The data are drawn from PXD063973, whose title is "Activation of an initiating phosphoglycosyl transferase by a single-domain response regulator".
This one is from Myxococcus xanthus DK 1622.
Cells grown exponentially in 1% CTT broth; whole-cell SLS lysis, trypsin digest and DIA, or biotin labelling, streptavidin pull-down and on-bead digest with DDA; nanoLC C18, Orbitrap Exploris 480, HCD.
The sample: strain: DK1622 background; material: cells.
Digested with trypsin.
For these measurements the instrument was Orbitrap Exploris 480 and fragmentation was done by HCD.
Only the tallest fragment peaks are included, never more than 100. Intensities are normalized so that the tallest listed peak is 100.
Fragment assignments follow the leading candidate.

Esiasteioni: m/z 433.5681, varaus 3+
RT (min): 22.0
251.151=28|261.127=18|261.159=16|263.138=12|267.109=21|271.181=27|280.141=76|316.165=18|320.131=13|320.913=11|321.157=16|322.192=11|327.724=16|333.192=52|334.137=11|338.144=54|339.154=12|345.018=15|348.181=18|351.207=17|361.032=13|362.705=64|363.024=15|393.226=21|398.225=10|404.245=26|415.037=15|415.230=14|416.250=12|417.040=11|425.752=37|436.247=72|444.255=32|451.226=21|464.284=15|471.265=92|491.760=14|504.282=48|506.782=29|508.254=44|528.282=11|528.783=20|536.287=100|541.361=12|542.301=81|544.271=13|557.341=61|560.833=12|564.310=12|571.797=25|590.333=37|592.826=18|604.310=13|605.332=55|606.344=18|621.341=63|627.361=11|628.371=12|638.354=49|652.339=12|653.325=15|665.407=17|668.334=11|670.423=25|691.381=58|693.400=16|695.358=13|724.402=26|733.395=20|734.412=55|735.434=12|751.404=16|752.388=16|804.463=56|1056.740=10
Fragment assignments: 508.25 y4, 621.34 y5, 734.41 y6, 436.25 y7^2, 536.29 y9^2, 592.83 y10^2, 444.26 y4-CH4SO, 557.34 y5-CH4SO, 604.31 y5-NH3, 670.42 y6-CH4SO, 404.25 y7-CH4SO^2, 491.76 y8-H2O^2
Top hit: GGLAEHILSVM[Oxidation]R (low) / GGLAEHLLSVM[Oxidation]R (low)
The sequence fits with Ile and with Leu.
Precursor neutral mass: 1297.682 Da